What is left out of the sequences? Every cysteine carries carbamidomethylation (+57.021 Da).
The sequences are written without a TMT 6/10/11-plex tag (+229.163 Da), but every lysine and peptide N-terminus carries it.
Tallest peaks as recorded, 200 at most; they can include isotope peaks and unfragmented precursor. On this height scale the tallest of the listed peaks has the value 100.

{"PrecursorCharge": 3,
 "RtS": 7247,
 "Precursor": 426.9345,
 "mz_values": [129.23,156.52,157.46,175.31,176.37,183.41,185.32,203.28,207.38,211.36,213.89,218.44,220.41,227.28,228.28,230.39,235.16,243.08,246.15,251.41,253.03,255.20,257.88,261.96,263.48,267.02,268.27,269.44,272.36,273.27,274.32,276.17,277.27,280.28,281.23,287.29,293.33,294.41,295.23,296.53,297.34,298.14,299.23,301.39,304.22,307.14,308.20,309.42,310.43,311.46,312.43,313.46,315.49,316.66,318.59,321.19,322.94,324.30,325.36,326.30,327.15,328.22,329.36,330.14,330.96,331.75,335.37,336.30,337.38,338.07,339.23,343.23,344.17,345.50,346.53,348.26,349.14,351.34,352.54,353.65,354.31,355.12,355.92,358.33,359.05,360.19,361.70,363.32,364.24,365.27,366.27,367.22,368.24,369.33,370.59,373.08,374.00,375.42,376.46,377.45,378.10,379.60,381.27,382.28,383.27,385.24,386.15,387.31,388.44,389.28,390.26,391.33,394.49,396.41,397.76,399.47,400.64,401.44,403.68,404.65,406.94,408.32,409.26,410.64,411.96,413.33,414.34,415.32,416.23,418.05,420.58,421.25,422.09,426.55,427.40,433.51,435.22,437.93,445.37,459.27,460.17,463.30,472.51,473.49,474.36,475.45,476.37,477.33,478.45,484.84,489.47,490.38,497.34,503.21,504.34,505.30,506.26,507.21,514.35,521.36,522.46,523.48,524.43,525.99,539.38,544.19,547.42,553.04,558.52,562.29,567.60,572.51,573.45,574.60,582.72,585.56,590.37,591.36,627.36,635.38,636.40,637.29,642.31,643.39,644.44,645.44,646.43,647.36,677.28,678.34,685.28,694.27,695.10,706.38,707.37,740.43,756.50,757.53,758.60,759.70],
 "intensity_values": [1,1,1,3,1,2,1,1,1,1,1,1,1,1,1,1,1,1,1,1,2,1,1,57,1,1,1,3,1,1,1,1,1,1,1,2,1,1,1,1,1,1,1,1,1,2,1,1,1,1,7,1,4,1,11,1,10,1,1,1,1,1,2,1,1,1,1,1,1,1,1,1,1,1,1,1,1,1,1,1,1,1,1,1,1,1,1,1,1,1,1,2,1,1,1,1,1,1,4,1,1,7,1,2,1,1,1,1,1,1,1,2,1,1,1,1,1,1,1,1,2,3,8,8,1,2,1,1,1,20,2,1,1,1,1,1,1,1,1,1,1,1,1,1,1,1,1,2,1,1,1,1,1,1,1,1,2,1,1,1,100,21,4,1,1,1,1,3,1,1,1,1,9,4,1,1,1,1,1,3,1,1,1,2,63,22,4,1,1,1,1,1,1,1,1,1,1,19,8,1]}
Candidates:
1) VPFALPLHR (0.99)
Elemental formula: C59[13C]4H100N15[15N]O12
Precursor mass error: +0.4 ppm
Intensity explained: 67%
Bond coverage: 6 of 8
From protein: ADAMTS-like protein 4 (Adamtsl4, Q80T21)
Taxon: Mus musculus
Precursor neutral mass: 1277.782 Da
Order taken from the database: P2-F3, P6-L7
Marked peaks: y1 at 175.31, y4^2+ at 261.96, y2 at 312.43, y5^2+ at 318.59, b4^2+ at 322.94, b1 at 329.36, b5^2+ at 379.60, y4 at 522.46, y4 isotope at 523.48, b8^2+ at 553.04, b3 at 573.45, b3 isotope at 574.60, y5 at 635.38, y5 isotope at 636.40, b4 at 644.44, b4 isotope at 645.44, b5 at 757.53, b5 isotope at 758.60

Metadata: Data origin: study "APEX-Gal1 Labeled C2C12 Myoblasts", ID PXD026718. The sample was obtained from Mus musculus. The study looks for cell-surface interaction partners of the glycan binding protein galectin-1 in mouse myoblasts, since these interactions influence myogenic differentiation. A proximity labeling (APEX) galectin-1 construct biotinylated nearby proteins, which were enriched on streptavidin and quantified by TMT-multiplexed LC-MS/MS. Recorded for this sample: strain: C2C12; material: myoblast cells; treatment: APEX-galectin-1 proximity labeling; extract: streptavidin enrichment of biotinylated proteins. Proteins were proteolysed with trypsin. Precursors were fragmented using CID; instrument: Orbitrap Fusion. Fragments were measured at unit resolution, so match them within 0.5 m/z.